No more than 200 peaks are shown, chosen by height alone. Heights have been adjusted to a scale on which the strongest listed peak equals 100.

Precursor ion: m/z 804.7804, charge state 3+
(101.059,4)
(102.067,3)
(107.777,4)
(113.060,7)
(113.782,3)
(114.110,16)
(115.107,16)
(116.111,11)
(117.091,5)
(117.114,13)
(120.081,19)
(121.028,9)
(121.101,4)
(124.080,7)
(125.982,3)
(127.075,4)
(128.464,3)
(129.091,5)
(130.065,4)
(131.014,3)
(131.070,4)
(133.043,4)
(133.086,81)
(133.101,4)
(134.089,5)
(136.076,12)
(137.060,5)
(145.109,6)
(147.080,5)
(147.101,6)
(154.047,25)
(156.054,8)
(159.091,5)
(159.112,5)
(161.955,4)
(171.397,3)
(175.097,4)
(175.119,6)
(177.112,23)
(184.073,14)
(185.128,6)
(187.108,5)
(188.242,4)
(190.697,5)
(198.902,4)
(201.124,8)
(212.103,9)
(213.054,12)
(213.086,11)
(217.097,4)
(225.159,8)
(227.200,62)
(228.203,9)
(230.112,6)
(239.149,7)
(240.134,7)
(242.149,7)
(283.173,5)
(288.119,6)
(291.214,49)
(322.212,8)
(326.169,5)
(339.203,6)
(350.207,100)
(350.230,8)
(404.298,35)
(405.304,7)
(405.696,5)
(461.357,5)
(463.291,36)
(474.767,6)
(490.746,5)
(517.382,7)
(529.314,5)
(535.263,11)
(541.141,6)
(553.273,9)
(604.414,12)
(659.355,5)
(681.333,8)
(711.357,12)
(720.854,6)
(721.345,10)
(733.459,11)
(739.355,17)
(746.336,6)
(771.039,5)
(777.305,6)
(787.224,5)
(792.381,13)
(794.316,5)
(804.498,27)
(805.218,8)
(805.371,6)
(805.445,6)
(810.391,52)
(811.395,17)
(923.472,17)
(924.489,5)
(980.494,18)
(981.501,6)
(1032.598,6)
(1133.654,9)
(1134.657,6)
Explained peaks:
mz,ion
291.214,y1
404.298,y2
517.382,y3
604.414,y4
733.459,y5
1032.598,y8
1133.654,y9
553.273,b4
739.355,b5
810.391,b6
923.472,b7
980.494,b8
535.263,b4-H2O
721.345,b5-H2O
792.381,b6-H2O
711.357,a5
242.149,int. AIG
288.119,int. AES
136.076,imm Y
159.091,imm W
145.109,tag ion
114.110,reporter ion
115.107,reporter ion
116.111,reporter ion
117.114,reporter ion
405.304,y2+i
811.395,b6+i
981.501,b8+i
1134.657,y9+i
Peptide matches:
#1 [iTRAQ4plex]-GYTSWAIGLSVTDIAESILK[iTRAQ4plex] - 0.99
Molecular formula: C105[13C]6H178N24[15N]2O33
Error: +0.1 ppm
Matched intensity: 35%
Bond coverage: 12 of 19
From protein: L-lactate dehydrogenase (Ldhal6b, Q8BVP2)
Position in protein: 296-315
Protein's organism: Mus musculus
Precursor neutral mass: 2411.319 Da

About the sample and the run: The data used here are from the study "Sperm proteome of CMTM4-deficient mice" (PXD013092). The biological source of the sample is Mus musculus. The sample: material: sperm; itraq mix: Cmtm4 knockout and wild type. The enzyme used for digestion was trypsin. Instrument: Q Exactive.